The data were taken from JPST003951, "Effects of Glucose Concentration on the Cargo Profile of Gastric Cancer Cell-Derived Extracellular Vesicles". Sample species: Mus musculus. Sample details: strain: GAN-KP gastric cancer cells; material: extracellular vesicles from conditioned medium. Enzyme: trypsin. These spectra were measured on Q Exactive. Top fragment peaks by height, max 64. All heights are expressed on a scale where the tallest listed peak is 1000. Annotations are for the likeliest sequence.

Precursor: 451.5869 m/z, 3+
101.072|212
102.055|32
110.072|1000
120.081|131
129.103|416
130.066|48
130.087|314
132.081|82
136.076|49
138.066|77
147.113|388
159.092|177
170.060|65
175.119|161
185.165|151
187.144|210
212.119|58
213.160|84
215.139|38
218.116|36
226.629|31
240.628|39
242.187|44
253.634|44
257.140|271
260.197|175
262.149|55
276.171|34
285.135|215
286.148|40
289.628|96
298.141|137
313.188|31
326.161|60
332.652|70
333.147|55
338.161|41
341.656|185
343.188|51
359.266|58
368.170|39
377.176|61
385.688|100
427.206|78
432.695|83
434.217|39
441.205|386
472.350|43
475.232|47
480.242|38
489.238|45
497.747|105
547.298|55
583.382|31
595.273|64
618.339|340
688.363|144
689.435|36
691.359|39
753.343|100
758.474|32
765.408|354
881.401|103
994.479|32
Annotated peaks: 147.113 y1, 260.197 y2, 359.266 y3, 472.350 y4, 758.474 y7, 343.188 b2, 480.242 b3, 240.628 b3++, 595.273 b4, 298.141 b4++, 341.656 b5++, 753.343 b6, 377.176 b6++, 881.401 b7, 441.205 b7++, 994.479 b8, 497.747 b8++, 129.103 y1-H2O, 130.087 y1-NH3, 242.187 y2-H2O, 583.382 y5-NH3, 326.161 b2-NH3, 289.628 b4-NH3++, 332.652 b5-H2O++, 333.147 b5-NH3++, 368.170 b6-H2O++, 432.695 b7-NH3++, 489.238 b8-NH3++, 185.165 int. LV-CO, 213.160 int. LV, 313.188 int. AQL, 101.072 Q immonium, 110.072 H immonium, 159.092 W immonium
Peptide call: WRHDSAQLVLK
Match confidence: 99%
Next best: none
Molecular formula: C61H97N19O16
Theoretical neutral mass: 1351.7361 Da
Error: +2.1 ppm
Bonds covered: 9 of 10
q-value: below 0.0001
Protein match: Disintegrin and metalloproteinase domain-containing protein 9 (Adam9, Q61072)
Protein's organism: Mus musculus
Precursor neutral mass: 1351.739 Da
Order not fixed by the main ion series: W1-R2